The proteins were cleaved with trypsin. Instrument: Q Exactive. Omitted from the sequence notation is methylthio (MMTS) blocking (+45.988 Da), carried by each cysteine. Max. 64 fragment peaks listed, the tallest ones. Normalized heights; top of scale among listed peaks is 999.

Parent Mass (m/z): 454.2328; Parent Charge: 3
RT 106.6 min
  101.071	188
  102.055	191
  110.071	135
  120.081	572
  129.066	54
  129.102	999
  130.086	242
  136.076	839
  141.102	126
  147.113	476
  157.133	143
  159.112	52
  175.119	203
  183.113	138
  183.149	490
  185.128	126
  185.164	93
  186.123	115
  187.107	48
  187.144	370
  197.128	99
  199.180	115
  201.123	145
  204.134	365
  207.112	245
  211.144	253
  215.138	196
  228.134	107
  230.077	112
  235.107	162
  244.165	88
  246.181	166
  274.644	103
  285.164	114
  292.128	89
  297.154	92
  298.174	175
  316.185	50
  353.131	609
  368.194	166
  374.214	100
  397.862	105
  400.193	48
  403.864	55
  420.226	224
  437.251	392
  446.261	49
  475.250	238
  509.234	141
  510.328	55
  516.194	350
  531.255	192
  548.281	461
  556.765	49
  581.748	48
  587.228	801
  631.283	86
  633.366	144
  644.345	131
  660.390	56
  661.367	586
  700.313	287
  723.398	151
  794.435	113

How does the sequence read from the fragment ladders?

The precursor at m/z 454.2328 with charge 3+ has a neutral mass of 1359.677 Da.

y fragments, read from the C-terminus, starting with one water and one proton (19.018):
y1 147.113: +128.095 = K
y2 204.134: +57.021 = G
y3 353.131: +148.997 = C(+45.99)
y4 516.194: +163.063 = Y
y5 587.228: +71.034 = A
y6 700.313: +113.085 = L/I
From the last y ion to the whole peptide (MH+): 660.37 = residues left unassigned

The b series is read from the N-terminus and starts from a proton (1.007):
b2 186.123: +185.116 = a mass that would fit G + K
b4 420.226: +234.103 = a mass that would fit A + Y, or F + S, or H + P
b5 548.281: +128.055 = Q
b6 661.367: +113.086 = L/I

That gives <185.116><234.103>QLLAYCGK; these steps do not settle the rest. Any L could be I.

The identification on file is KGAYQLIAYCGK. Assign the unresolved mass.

- KG: calculated 185.116, observed 185.116
- AY: calculated 234.100, observed 234.103
Its calculated mass is 1359.668 Da, and the precursor gives 1359.677.

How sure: 0.90
Annotation:
101.071: Q immonium
120.081: b3-H2O++
129.066: internal-GA
129.102: y1-H2O
130.086: y1-NH3
136.076: Y immonium
147.113: y1
157.133: internal-IA-CO
185.128: internal-IA
186.123: b2
187.107: y2-NH3
204.134: y2
207.112: internal-AY-CO
235.107: internal-AY
274.644: b5++
292.128: internal-YQ
353.131: y3
420.226: b4
516.194: y4
531.255: b5-NH3
548.281: b5
587.228: y5
633.366: a6
644.345: b6-NH3
661.367: b6
700.313: y6